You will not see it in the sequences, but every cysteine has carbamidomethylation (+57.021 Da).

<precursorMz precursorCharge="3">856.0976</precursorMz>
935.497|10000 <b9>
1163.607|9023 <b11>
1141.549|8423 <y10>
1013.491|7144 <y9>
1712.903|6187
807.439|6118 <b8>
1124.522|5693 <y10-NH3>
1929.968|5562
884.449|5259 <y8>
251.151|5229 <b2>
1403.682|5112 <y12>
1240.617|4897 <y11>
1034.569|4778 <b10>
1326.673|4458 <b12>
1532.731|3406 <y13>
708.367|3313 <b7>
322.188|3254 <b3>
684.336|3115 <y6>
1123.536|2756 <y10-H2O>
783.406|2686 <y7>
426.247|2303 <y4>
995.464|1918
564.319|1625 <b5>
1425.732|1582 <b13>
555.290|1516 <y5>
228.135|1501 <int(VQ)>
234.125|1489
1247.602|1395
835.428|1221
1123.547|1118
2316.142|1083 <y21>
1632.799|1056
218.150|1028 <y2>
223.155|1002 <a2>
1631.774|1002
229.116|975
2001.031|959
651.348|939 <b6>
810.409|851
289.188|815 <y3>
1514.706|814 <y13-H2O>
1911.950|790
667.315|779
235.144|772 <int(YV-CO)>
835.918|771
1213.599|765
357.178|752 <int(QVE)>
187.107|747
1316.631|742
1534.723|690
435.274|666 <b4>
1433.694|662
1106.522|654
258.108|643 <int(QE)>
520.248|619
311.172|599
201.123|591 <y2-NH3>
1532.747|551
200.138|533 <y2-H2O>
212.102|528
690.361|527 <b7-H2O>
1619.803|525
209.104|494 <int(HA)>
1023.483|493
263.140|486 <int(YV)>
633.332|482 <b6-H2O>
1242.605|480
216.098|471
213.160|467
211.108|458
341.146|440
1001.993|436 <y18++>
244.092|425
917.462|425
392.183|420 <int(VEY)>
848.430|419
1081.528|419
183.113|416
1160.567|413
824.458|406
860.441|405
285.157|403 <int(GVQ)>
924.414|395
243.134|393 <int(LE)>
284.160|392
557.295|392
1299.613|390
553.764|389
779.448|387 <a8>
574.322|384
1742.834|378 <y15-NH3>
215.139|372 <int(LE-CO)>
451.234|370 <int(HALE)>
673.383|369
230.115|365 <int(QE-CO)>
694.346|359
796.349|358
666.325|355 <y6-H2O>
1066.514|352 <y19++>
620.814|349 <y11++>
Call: LHALESGVQVEYVQETVEEHAAK
Match confidence: 0.99
Mods: none | Molecular formula: C112H176N30O39 | Calculated mass: 2565.2711 Da | Precursor mass error: -0.0 ppm | Backbone bonds with an ion: 20 of 22 | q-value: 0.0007 | Organism: Enterobacter cloacae | Precursor neutral mass: 2565.271 Da

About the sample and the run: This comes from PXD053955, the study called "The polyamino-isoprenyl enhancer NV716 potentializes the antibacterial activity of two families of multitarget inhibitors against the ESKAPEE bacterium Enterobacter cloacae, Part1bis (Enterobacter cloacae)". Organism(s): Enterobacter cloacae. Recorded for this sample: strain: ATCC 23355; material: cell lysate; extract: streptavidin enrichment of click-labelled proteins. The protease here was trypsin. The instrument used was Q Exactive Plus. Fragment peaks have been charge-reduced to 1+ wherever their charge could be determined.